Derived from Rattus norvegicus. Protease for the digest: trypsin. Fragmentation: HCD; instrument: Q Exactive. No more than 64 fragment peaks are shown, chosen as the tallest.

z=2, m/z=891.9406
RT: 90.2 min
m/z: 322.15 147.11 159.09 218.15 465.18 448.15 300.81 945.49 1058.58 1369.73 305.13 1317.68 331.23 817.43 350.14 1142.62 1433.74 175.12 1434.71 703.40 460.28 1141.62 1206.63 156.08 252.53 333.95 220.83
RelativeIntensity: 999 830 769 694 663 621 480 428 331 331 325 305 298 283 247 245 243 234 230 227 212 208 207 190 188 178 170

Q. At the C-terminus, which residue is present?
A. Lysine, written K.

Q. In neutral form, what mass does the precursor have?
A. 1781.867 Da [(m/z − 1.00728) × 2].

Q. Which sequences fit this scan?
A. WYDLM[Oxidation]IQNKDELAK
Certainty: very strong

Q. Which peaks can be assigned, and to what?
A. 322.15 -> a2 | 147.11 -> y1 | 159.09 -> Imm-W | 218.15 -> y2 | 465.18 -> b3 | 945.49 -> y8 | 1058.58 -> y9 | 1369.73 -> y12-CH4SO | 331.23 -> y3 | 817.43 -> y7 | 1142.62 -> y10-CH4SO iso1 | 1433.74 -> y12 | 703.40 -> y6 | 460.28 -> y4 | 1141.62 -> y10-CH4SO

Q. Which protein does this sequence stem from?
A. Succinate-semialdehyde dehydrogenase, mitochondrial (Aldh5a1, P51650), residues 115 to 128.

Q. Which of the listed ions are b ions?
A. b3.

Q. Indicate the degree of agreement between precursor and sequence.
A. Compared with the calculated m/z (891.9402), the error amounts to +0.5 ppm.